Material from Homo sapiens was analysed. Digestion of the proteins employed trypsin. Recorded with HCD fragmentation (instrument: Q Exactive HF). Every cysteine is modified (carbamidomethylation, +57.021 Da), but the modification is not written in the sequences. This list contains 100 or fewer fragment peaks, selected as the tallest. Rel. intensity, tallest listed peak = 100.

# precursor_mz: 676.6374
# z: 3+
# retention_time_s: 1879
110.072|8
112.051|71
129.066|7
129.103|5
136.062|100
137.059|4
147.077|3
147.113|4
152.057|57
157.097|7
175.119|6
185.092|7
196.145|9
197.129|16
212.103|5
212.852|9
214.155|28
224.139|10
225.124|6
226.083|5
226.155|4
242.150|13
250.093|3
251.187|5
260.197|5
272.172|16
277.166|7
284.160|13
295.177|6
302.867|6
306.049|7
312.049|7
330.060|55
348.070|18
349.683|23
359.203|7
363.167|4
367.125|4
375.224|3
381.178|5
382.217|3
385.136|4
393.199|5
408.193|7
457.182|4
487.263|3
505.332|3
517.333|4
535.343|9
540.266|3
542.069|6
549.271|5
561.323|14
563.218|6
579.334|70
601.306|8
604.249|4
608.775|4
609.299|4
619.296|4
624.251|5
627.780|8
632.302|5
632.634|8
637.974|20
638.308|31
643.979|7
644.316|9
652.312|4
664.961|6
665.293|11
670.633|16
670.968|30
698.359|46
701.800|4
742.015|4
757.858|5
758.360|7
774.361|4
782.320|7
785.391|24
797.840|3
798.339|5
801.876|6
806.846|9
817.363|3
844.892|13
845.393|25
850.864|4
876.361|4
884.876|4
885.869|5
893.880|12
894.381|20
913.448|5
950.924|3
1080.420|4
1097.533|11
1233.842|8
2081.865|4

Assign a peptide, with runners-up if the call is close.
QLSSPNHS(+79.97)PSQSPNQSPR
P(correct): 98%

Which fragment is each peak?
110.072  immonium H
175.119  y1
214.155  a2
224.139  b2-H2O
225.124  b2-NH3
242.150  b2
272.172  y2
349.683  y6++
359.203  y3
393.199  y7++
457.182  b8-H2O++
487.263  y4
540.266  y10-H2O++
549.271  y10++
601.306  y5
609.299  b6-H2O
624.251  y11-NH3++
643.979  prec-H3PO4+++
644.316  prec-H3PO4+++ 13C
652.312  y12-H3PO4++
670.633  prec-H2O+++
670.968  prec-NH3+++
698.359  y6
757.858  y14-H3PO4++
758.360  y14-H3PO4++ 13C
785.391  y7
797.840  y14-H2O++
798.339  y14-NH3++
806.846  y14++
844.892  y16-H3PO4++
845.393  y16-H3PO4++ 13C
884.876  y16-H2O++
893.880  y16++
894.381  y16++ 13C
913.448  y8
1097.533  y10